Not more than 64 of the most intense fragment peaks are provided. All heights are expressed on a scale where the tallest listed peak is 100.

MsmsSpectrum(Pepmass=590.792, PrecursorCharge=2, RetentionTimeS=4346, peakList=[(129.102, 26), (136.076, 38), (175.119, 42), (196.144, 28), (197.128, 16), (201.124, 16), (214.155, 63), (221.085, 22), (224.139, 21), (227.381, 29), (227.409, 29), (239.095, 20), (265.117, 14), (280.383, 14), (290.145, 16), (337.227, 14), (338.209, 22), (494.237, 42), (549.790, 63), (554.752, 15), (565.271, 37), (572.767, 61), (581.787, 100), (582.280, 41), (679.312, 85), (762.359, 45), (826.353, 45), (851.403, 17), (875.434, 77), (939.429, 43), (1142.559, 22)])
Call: QLLM(ox)NAGFDR - 0.99
PTMs: oxidation on M4
Calculated monoisotopic mass: 1179.5706 Da
Matched intensity: 58%
Bonds covered: 7 of 9
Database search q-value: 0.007
Species: Streptococcus pneumoniae
Annotation: 175.119: y1+, 214.155: a2+, 224.139: b2-H2O+, 290.145: y2+, 337.227: b3-H2O+, 338.209: b3-NH3+, 494.237: y4+, 565.271: y5+, 581.787: prec-H2O++, 582.280: prec-NH3++, 679.312: y6+, 826.353: y7+, 875.434: y8-CH4SO+, 939.429: y8+

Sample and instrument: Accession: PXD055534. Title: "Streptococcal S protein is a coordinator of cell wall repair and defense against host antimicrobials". Organism of origin: Streptococcus pneumoniae D39. Experimental condition: strain: D39; material: cell lysate; medium: C+Y medium; time: exponential phase (OD600 0.2); extract: GFP-Trap pull-down. Enzyme used for proteolysis: trypsin. Note that the instrument was Orbitrap Exploris 480.